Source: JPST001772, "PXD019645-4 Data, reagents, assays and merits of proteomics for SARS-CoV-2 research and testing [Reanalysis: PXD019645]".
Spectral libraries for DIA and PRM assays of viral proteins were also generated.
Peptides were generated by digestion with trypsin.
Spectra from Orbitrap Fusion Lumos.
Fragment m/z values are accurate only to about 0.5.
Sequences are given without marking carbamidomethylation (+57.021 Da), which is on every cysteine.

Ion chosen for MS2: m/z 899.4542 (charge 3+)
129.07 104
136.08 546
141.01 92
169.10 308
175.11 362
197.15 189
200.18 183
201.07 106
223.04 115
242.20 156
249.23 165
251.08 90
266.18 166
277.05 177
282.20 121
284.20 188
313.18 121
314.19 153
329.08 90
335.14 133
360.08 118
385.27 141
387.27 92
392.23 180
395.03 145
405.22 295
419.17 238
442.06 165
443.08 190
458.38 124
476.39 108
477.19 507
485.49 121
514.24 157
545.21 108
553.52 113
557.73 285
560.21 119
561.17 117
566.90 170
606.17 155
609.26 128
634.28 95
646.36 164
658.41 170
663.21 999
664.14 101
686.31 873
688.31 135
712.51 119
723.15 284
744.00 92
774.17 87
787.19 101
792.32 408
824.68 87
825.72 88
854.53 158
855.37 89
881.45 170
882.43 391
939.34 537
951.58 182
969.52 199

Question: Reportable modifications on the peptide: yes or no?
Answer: No.

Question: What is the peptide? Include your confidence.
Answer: TFRPALPVSYLQAELAFEGEAACR (prob. 0.99)

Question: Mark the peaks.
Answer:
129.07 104 ?
136.08 546 Y immonium
141.01 92 ?
169.10 308 ?
175.11 362 y1
197.15 189 ?
200.18 183 ?
201.07 106 ?
223.04 115 ?
242.20 156 ?
249.23 165 ?
251.08 90 ?
266.18 166 ?
277.05 177 ?
282.20 121 ?
284.20 188 ?
313.18 121 ?
314.19 153 ?
329.08 90 ?
335.14 133 y2
360.08 118 ?
385.27 141 ?
387.27 92 ?
392.23 180 b7(2+)
395.03 145 ?
405.22 295 b3
419.17 238 ?
442.06 165 ?
443.08 190 ?
458.38 124 ?
476.39 108 ?
477.19 507 y4
485.49 121 b9(2+)
514.24 157 ?
545.21 108 ?
553.52 113 ?
557.73 285 ?
560.21 119 ?
561.17 117 ?
566.90 170 b10(2+)
606.17 155 y5
609.26 128 ?
634.28 95 ?
646.36 164 ?
658.41 170 a6
663.21 999 y6
664.14 101 y6+i
686.31 873 b6
688.31 135 ?
712.51 119 ?
723.15 284 b13(2+)
744.00 92 ?
774.17 87 ?
787.19 101 ?
792.32 408 y7
824.68 87 ?
825.72 88 ?
854.53 158 a8
855.37 89 ?
881.45 170 ?
882.43 391 b8
939.34 537 y8
951.58 182 ?
969.52 199 b9

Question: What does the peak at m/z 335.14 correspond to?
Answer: Peak m/z 335.14 -> y2: the last 2 residues (CR), charge 1+.

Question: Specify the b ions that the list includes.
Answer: b3, b6, b7, b8, b9, b10 and b13.